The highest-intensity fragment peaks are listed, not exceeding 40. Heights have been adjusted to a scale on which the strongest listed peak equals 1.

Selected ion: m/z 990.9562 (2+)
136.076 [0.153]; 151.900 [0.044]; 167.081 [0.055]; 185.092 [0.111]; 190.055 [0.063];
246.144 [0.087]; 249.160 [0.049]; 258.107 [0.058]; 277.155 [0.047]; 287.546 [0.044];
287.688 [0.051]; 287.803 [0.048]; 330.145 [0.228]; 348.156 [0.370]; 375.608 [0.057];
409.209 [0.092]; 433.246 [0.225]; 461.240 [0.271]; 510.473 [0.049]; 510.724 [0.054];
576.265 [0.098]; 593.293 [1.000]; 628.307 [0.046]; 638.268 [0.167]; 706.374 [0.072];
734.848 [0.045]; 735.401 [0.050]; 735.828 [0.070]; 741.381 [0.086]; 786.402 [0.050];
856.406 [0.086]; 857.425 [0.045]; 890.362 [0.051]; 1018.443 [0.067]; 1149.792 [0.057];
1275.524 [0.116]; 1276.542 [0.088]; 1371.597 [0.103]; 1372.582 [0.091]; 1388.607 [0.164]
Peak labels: y2 +LN (246.144); y3 +Y (409.209); y5 +PS (593.293); y6 +I (706.374); b1 +(ac)-M(ox) (190.055); b7 (890.362); b10 +QQE (1275.524); b10(2+) (638.268); b11 +I (1388.607); y5-17 (576.265); b11-17 (1371.597); int PS-18 (167.081); int PS (185.092); int YL-28 (249.160); int QE (258.107); int YL (277.155); int PSY-18 (330.145); int PSY (348.156); int IPSY (461.240); imm Y (136.076)
Proposed sequence: (ac)-M(ox)NQTDKNQQEIPSYLN
Conf.: probable
Modified residues: acetylation on the N-terminus and oxidation on M1 | Error: +4.2 ppm | Share of listed intensity explained: 71% | Bond coverage: 6 of 15 | Measured neutral mass: 1979.898 Da | Residues the ladder does not order: N2-N7, Q8-E10, P12-S13, L15-N16

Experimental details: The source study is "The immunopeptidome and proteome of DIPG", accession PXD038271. Sample: Homo sapiens. Conditions of this sample: strain: SU-DIPG27; material: cultured cells; health: diffuse intrinsic pontine glioma; medium: tumor stem medium; extract: HLA-A2 peptide pull-down (BB7.2); method: Q Exactive Plus, nanoLC-MS/MS DDA. Enzyme field: none; sample not digested. The technique used to fragment the peptides was HCD.